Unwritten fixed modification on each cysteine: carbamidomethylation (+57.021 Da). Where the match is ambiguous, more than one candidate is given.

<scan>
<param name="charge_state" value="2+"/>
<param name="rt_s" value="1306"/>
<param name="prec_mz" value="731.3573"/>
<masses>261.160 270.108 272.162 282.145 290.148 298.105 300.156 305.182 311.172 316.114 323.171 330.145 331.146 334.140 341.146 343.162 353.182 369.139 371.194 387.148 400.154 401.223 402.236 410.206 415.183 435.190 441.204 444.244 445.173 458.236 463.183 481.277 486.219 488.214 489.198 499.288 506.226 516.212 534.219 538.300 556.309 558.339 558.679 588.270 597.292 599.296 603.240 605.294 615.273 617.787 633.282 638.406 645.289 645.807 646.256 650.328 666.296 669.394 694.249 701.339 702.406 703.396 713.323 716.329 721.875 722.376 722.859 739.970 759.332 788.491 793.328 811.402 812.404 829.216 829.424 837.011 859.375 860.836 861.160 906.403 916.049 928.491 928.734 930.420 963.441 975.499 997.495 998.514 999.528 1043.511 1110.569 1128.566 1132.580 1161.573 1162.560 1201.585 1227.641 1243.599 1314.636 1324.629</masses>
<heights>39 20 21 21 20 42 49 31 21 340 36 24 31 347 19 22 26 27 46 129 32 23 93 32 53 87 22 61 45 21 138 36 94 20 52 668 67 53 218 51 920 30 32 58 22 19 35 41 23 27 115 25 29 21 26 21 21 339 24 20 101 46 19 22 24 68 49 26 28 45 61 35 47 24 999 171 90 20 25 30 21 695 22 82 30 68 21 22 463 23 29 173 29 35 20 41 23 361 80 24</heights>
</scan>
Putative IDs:
1) FADEAVCIGPPASK [confident, 99%]
Modifications: only the fixed ones; Formula: C64H100N16O21S; Mass error: +2.1 ppm; Explained intensity: 75%; Backbone bonds with an ion: 11 of 13; Stretches of unproven order: A12-K14
Fragment annotation:
- y8, 829.424
- y6, 556.309
- y9, 928.491
- y5, 499.288
- y10, 999.528
- y12, 1243.599
- b3, 334.140
- internal ADE, 316.114
- y7, 669.394
- b5, 534.219
- y11, 1128.566
- b4, 463.183
- internal ADEA, 387.148
- b6, 633.282
- y4, 402.236
- a4, 435.190
- y13, 1314.636
- a5, 506.226
- internal DEAV, 415.183
- b5-18, 516.212
- y6-18, 538.300
- internal EAV, 300.156
- y8-17, 812.404
- b4-18, 445.173
- internal ADE-18, 298.105
- a6, 605.294
- internal GPPA, 323.171
- y5-18, 481.277
- internal AVC, 331.146
- y3, 305.182
- b8, 906.403
- y11-18, 1110.569
- internal PPAS, 353.182
- b6-18, 615.273
- internal EAV-18, 282.145

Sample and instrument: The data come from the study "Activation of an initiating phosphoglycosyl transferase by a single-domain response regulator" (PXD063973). Material from Myxococcus xanthus DK 1622 was analysed. Conditions of this sample: strain: DK1622 background; material: cells. Enzymatic digestion was performed using trypsin. Peptides were fragmented with HCD and the spectra were recorded on Orbitrap Exploris 480.